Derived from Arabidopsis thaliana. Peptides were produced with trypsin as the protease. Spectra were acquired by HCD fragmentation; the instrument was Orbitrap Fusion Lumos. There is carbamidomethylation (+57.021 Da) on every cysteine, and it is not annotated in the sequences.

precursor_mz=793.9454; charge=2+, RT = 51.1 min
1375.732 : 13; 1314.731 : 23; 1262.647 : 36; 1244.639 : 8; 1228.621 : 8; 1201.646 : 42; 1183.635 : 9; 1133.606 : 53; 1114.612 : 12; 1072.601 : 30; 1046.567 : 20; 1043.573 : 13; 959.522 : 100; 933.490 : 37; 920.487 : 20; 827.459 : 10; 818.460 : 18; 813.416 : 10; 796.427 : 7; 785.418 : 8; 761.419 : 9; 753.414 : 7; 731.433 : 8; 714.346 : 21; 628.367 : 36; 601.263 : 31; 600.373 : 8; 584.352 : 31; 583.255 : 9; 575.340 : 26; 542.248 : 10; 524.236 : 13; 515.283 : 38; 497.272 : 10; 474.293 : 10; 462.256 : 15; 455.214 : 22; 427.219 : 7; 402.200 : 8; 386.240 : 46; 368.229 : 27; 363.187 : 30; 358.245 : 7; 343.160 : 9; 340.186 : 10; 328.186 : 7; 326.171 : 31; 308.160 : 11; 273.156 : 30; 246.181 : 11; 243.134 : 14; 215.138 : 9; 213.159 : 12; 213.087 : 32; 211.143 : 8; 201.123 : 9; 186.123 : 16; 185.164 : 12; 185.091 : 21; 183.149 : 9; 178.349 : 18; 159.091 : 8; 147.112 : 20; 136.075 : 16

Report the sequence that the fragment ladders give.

The precursor sits at m/z 793.9454 with charge 2+, so the neutral mass is 1585.876 Da.

y ladder, starting at 19.018 for water plus a proton, read from the C-terminus:
y1 147.112: +128.094 = K
y2 246.181: +99.069 = V
y4 474.293: +228.112 = a gap that could be D + L/I, or E + V, or M + P
y5 575.340: +101.047 = T
y6 761.419: +186.079 = W
y8 959.522: +198.103 = a gap that could be P + T
y9 1072.601: +113.079 = L/I
y10 1201.646: +129.045 = E
y11 1314.731: +113.085 = L/I
The gap from the last y ion to the whole peptide (MH+) is 272.15, which corresponds to an open gap

b ions, from the N-terminus, starting at a proton (1.007):
b? 273.156: +272.149 = an open gap
b? 386.240: +113.084 = L/I
b? 515.283: +129.043 = E
b? 628.367: +113.084 = L/I
b? 1228.621: +600.254 = an open gap
From the last b ion to the whole peptide (MH+, less water): 340.25 = an open gap

b 1228.621 plus y 474.293 differs from the neutral mass plus two protons by 115.02 = D
b 1228.621 plus y 246.181 differs from the neutral mass plus two protons by 113.09 = L/I

Sequence with mass gaps: <gap 272.149>LEL<gap 198.103>WTDLVK. I and L are not distinguished.

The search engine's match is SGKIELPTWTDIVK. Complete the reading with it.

- SGK: calculated 272.148, observed 272.149
- PT: calculated 198.100, observed 198.103
Its calculated mass is 1585.872 Da, and the precursor gives 1585.876.

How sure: very high
Peak identities:
147.112: y1
159.091: W immonium
183.149: internal LP-CO
185.164: internal IV-CO
186.123: internal GK
211.143: internal LP
213.159: internal IV
215.138: internal IE-CO
243.134: internal IE
246.181: y2
273.156: b3
328.186: internal DIV
340.186: internal ELP
358.245: a4
368.229: b4-H2O
386.240: b4
474.293: y4
497.272: b5-H2O
515.283: b5
575.340: y5
600.373: a6
601.263: internal PTWTD
628.367: b6
714.346: internal PTWTDI
761.419: y6
959.522: y8
1072.601: y9
1183.635: y10-H2O
1201.646: y10
1228.621: b11
1314.731: y11
Probable co-eluting peptide: DPLESIDSGVLVSEK (2+), giving b2 213.087, b3 326.171, y3 363.187, b4 455.214, y4 462.256, b5 542.248, y7 731.433, y8 818.460, y9 933.490, y10 1046.567, y11 1133.606, y12 1262.647, y13 1375.732